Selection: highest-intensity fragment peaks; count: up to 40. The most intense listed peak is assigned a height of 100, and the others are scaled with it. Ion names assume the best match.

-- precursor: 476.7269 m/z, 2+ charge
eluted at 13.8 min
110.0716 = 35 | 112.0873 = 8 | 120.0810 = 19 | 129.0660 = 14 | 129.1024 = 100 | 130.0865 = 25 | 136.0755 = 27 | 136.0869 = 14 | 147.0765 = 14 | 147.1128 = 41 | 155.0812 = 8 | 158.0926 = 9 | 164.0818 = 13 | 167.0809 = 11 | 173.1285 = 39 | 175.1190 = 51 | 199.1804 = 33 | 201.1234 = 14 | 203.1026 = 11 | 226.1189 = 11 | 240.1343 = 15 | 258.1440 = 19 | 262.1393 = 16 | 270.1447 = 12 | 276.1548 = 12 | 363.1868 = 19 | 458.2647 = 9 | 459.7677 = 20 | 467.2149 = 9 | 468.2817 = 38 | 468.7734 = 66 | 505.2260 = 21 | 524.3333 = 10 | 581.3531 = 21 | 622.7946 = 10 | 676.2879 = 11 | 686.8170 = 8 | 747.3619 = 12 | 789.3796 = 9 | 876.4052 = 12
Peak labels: immonium H at 110.0716, immonium R-NH3 at 112.0873, a1 at 136.0869, y1-NH3 at 158.0926, b1 at 164.0818, y1 at 175.1190, y5 at 676.2879, y6 at 789.3796
Potential peptides: {"[+26.0157]-HLEEENR": "uncertain, 40%", "WDSSISEK picked at isotope +1": "outside chance, 5%", "other": "uncertain, 55%"}
Precursor neutral mass: 951.439 Da

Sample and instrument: The sample is from Homo sapiens. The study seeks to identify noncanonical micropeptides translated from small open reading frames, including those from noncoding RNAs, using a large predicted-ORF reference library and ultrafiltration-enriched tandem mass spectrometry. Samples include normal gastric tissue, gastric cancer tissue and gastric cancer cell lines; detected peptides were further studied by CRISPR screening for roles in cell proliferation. Recorded for this sample: extract: 3-10 kDa ultrafiltration fraction. The enzyme used for digestion was trypsin. Instrument = Orbitrap Fusion Lumos; fragmentation = HCD.